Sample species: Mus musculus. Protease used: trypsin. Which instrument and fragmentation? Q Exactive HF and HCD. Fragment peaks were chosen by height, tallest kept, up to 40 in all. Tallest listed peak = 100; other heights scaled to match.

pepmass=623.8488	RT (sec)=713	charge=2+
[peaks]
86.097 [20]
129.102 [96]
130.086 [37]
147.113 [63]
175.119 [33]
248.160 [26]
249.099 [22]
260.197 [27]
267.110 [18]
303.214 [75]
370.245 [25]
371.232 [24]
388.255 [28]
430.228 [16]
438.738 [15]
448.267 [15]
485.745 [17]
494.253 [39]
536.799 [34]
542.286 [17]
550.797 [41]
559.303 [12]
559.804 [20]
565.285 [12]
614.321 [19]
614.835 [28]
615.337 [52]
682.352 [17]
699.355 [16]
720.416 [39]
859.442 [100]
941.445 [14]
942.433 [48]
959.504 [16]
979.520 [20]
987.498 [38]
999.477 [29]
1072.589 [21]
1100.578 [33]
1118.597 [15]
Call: KYRQPADQLK - 0.99
Chemical formula: C55H91N17O16 | Theoretical neutral mass: 1245.6830 Da | Mass error: +0.1 ppm | Matched intensity: 62% | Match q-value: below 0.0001 | Organism: Mus musculus | Residues whose order the peaks leave open: Y2-R3, Q4-D7
Matched peaks: 147.113: y1; 260.197: y2; 388.255: y3; 1118.597: y9; 559.804: y9++; 448.267: b3; 859.442: b7; 430.228: b7++; 987.498: b8; 494.253: b8++; 1100.578: b9; 550.797: b9++; 129.102: y1-H2O; 130.086: y1-NH3; 370.245: y3-H2O; 371.232: y3-NH3; 559.303: b4-NH3; 485.745: b8-NH3++; 542.286: b9-NH3++; 959.504: a8; 1072.589: a9; 615.337: precursor-NH3++; 86.097: L/I immonium